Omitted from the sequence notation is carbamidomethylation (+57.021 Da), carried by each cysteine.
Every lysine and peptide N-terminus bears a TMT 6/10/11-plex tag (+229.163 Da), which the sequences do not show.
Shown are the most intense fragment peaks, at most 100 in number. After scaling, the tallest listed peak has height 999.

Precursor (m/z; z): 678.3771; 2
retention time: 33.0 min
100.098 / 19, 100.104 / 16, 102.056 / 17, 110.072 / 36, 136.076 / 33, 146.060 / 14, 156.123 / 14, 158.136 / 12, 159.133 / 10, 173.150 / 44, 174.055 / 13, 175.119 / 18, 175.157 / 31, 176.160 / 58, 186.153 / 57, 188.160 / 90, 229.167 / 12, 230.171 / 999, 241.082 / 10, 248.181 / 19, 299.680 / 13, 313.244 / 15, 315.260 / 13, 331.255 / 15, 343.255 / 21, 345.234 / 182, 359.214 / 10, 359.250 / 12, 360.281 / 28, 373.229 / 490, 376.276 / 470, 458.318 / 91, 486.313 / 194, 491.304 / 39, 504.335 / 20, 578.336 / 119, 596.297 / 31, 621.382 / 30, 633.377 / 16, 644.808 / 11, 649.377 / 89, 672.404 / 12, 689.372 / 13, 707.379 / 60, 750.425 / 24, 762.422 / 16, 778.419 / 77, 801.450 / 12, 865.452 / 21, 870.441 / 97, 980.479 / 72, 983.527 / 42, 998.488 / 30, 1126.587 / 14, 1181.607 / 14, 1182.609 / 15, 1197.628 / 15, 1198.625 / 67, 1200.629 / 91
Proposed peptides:
#1 E(me)IYESDK (probable, 90%)
Matched intensity: 77%; From protein: Titin (Ttn, A2ASS6); Position in protein: 4383-4389; Measured neutral mass: 1354.740 Da; Stretches of unproven order: none
Annotation:
mz,ion
102.056,imm(E)
136.076,imm(Y)
230.171,intact tag
345.234,a1
359.250,y1-NH3
373.229,b1
376.276,y1
458.318,a2
486.313,b2
491.304,y2
578.336,y3
621.382,a3
649.377,b3
689.372,y4-H2O
707.379,y4
750.425,a4
778.419,b4
865.452,b5
870.441,y5
980.479,b6
983.527,y6

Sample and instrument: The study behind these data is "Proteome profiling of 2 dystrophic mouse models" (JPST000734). The sample material stems from Mus musculus. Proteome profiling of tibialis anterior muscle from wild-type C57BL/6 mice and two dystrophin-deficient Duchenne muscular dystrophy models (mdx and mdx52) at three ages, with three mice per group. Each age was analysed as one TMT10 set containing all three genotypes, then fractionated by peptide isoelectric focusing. Sample details: strain: C57BL/6 background; material: tibialis anterior muscle; health: mixed: healthy and Duchenne muscular dystrophy models; multiplexed genotypes: wild type, mdx, mdx52 (3 mice each); fraction: IEF fraction 47. The proteins were cleaved with trypsin. Setup: Q Exactive, HCD.